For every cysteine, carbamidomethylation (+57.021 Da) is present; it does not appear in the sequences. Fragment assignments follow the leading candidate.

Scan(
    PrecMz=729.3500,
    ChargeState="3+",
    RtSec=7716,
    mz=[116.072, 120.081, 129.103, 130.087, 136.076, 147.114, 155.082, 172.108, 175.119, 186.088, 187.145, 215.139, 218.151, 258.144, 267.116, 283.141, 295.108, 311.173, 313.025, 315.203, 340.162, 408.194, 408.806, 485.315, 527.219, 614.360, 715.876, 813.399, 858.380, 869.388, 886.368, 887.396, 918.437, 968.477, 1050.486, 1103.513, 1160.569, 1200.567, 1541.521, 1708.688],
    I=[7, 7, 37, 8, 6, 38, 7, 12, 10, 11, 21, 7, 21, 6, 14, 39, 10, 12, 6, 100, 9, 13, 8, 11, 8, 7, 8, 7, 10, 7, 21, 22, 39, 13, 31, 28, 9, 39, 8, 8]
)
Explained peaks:
129.10,y1-H2O
130.09,y1-NH3
147.11,y1
155.08,internal PG
186.09,internal GQ
218.15,y2
258.14,internal GLS
283.14,internal PGQ
311.17,b4-H2O
315.20,y3
340.16,internal PGQG
485.32,y5
614.36,y6
869.39,b10-H2O
887.40,b10
918.44,y9
968.48,b11-H2O
1103.51,y11
1200.57,y12
Suggested sequence: AGLSLSEGDGVPGQGCSEGLPAK [0.90]
Theoretical neutral mass: 2185.0321 Da; Mass error: -1.8 ppm; Intensity explained: 66%; Organism: Homo sapiens; Precursor neutral mass: 2185.028 Da

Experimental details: The sample derives from Homo sapiens. Sample conditions: strain: HEK293T; material: cells; method: Q Exactive, data-dependent MS/MS. The sample was digested using trypsin. Ions fragmented via HCD.